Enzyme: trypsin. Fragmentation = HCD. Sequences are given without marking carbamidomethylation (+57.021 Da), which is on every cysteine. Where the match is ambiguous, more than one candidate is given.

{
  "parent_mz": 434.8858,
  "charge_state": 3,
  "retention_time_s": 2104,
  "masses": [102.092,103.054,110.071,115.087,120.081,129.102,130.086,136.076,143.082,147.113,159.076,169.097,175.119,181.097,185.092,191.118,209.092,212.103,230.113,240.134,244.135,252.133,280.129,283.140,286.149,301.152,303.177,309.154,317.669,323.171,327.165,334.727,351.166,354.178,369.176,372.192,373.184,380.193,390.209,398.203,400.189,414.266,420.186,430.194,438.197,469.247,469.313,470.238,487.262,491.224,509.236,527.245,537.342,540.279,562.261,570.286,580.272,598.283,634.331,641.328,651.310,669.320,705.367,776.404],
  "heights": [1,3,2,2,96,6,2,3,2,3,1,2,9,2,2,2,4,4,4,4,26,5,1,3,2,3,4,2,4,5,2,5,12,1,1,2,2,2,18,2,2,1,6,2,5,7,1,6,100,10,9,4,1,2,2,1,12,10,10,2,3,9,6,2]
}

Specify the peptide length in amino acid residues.
A total of 13 residues.

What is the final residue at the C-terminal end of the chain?
R (arginine).

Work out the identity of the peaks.
y1+ +R (175.119), y2+ +Q (303.177), y3+ +S (390.209), y4+ +P (487.262), y4++ (244.135), y5+ +F (634.331), y5++ (317.669), y6+ +A (705.367), y7+ +A (776.404), b4+ (369.176), b6+ +SA (527.245), b7+ +A (598.283), b8+ +A (669.320), y2-NH3+ (286.149), y3-NH3+ (373.184), y4-H2O+ (469.247), y4-NH3+ (470.238), y5-NH3++ (309.154), y7-NH3++ (380.193), b2-H2O+ (209.092), b3-H2O+ (280.129), b4-H2O+ (351.166), b5-H2O+ (438.197), b6-H2O+ (509.236), b7-H2O+ (580.272), b8-H2O+ (651.310), a7+ (570.286), a8+ (641.328), internal AA-CO (115.087), internal AA (143.082), internal AS (159.076), internal PA (169.097), internal PS (185.092), internal AAS-H2O (212.103), internal AAS (230.113), internal PAA (240.134), internal AASA (301.152), internal PAAS (327.165), internal PAASA (398.203), immonium F (120.081)

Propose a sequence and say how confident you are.
EPAASAAAFPSQR (confidence 0.99)

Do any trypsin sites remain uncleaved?
No, none.

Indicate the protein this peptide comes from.
Zinc finger protein 281 (ZNF281, Q9Y2X9), residues 103 to 115.

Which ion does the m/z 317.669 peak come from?
m/z 317.669 is identified as y5++, representing the last 5 residues (FPSQR), charge 2+.